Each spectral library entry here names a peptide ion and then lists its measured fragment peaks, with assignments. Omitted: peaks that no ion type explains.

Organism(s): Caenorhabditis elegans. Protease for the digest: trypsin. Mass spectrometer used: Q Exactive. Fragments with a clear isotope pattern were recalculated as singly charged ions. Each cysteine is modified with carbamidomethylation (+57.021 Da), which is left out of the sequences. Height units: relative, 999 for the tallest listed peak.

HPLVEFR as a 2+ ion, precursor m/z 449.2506
(158.092, 42) = y1-NH3
(175.119, 138) = y1
(183.149, 167) = int PL-CO
(201.123, 11) = int VE-CO
(211.144, 104) = int PL
(229.119, 10) = int VE
(235.119, 215) = b2
(305.160, 43) = y2-NH3
(310.212, 23) = int PLV
(322.187, 313) = y2
(330.192, 119) = b3-H2O
(439.255, 24) = int PLVE
(451.229, 35) = y3
(550.298, 278) = y4
(558.305, 69) = b5-H2O
(663.381, 324) = y5
(760.434, 999) = y6
(897.497, 87) = parent
Conf.: 99%

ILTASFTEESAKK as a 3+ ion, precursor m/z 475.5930
(147.113, 711) = y1
(199.180, 999) = a2
(227.175, 228) = b2
(433.281, 127) = y4
(549.280, 113) = y10^2
(562.317, 128) = y5
(691.365, 104) = y6
(792.410, 471) = y7
(939.479, 116) = y8
(1026.509, 962) = y9
(1097.548, 102) = y10
(1198.602, 254) = y11
Conf.: 99%

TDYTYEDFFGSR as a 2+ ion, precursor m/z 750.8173
(175.118, 50) = y1
(189.087, 311) = a2
(217.082, 606) = b2
(237.123, 360) = int YT-CO
(247.107, 221) = int YT-H2O
(251.101, 147) = int DY-CO
(265.118, 354) = int YT
(279.097, 88) = int DY
(319.172, 144) = y3
(362.132, 86) = b3-H2O
(380.146, 145) = b3
(463.182, 149) = b4-H2O
(466.239, 198) = y4
(481.192, 62) = b4
(613.311, 772) = y5
(728.334, 690) = y6
(857.376, 985) = y7
(1020.441, 999) = y8
(1121.490, 763) = y9
(1284.542, 120) = y10
Conf.: 99%